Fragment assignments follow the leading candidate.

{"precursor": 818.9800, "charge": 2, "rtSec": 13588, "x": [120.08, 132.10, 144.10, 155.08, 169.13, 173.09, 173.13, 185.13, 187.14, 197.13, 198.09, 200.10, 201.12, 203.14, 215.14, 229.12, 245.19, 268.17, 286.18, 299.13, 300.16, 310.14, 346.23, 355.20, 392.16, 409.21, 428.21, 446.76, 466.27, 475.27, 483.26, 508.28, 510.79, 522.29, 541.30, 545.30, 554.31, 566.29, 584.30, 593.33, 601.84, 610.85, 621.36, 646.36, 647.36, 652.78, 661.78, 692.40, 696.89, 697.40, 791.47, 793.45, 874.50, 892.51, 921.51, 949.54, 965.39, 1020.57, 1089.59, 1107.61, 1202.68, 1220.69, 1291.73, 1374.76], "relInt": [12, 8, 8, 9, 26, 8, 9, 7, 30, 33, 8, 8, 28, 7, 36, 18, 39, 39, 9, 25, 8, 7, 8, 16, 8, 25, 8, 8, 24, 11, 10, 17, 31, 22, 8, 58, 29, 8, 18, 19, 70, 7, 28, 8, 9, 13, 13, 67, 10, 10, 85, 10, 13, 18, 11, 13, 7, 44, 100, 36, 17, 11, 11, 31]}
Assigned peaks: 1089.59: b12-H2O; 791.47: b8; 692.40: b7; 1020.57: b11; 268.17: internal LAT-H2O; 245.19: y2; 215.14: internal TL; 1107.61: b12; 197.13: b2; 1374.76: b15-H2O; 187.14: internal TL-CO; 201.12: internal VT; 621.36: b6; 169.13: a2; 409.21: b4; 522.29: internal PPDVL; 593.33: internal PPDVLA; 892.51: b9; 508.28: b5; 1202.68: b13-H2O; 949.54: b10; 874.50: b9-H2O; 1220.69: b13; 1291.73: b14; 286.18: internal LAT; 173.13: internal VT-CO; 155.08: internal AT-H2O; 132.10: y1; 173.09: internal AT; 346.23: y3; 310.14: internal PPD; 185.13: internal LA
Plausible peptides:
- VPPDVLAVTGASLATLL: 0.85
- PVPDVLAVTGASLATLL: 0.15
Molecular formula: C75H129N17O23 | Calculated mass: 1635.9447 Da | Error: +0.4 ppm | Share of listed intensity explained: 63% | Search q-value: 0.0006 | Specificity: one end was not made by the enzyme

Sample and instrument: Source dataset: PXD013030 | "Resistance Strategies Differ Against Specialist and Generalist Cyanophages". Sample conditions: organism: Synechococcus; treatment: cyanophage infection. The digesting enzyme was trypsin. The measurements used Q Exactive as the mass spectrometer and HCD for fragmentation.